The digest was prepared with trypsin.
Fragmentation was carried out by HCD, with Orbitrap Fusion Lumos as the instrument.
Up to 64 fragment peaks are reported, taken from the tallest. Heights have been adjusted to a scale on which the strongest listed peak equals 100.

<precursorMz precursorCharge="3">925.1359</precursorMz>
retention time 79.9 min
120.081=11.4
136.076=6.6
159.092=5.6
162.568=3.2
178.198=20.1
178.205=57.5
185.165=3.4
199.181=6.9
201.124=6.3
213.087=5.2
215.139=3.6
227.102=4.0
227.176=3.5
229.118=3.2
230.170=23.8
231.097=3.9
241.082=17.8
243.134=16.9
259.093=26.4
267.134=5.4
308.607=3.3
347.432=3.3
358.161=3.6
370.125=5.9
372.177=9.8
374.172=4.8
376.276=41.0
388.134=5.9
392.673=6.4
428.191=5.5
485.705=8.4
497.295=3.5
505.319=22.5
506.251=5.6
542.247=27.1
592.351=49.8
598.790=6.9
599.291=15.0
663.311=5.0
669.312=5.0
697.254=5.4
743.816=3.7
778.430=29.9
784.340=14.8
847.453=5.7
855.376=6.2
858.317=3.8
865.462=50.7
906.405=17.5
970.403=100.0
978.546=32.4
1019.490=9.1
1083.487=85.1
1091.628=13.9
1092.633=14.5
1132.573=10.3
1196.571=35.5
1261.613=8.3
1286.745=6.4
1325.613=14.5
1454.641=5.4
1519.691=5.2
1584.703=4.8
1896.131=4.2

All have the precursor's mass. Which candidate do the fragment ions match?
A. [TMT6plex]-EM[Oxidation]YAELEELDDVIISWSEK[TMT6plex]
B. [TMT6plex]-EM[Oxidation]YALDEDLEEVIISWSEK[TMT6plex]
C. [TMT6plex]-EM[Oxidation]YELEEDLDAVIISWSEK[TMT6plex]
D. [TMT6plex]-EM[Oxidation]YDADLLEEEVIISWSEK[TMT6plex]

The answer is [TMT6plex]-EM[Oxidation]YDADLLEEEVIISWSEK[TMT6plex], option D.

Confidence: confident, 99%
Ions assigned: 136.076 = Imm-Y; 159.092 = Imm-W; 199.181 = LL-CO internal; 201.124 = IS internal; 215.139 = LE-CO internal; 227.176 = LL internal; 229.118 = DL internal; 230.170 = whole tag; 231.097 = EE-CO internal; 241.082 = EE-H2O internal; 243.134 = LE internal; 259.093 = EE internal; 358.161 = EEV internal; 370.125 = EEE-H2O internal; 372.177 = LEE internal; 376.276 = y1; 388.134 = EEE internal; 505.319 = y2; 506.251 = b2; 592.351 = y3; 669.312 = b3; 778.430 = y4; 784.340 = b4; 847.453 = y5-H2O; 855.376 = b5; 865.462 = y5; 906.405 = b6-CH4SO; 970.403 = b6; 978.546 = y6; 1019.490 = b7-CH4SO; 1083.487 = b7; 1091.628 = y7; 1092.633 = y7 iso1; 1132.573 = b8-CH4SO; 1196.571 = b8; 1261.613 = b9-CH4SO; 1325.613 = b9; 1519.691 = b11-CH4SO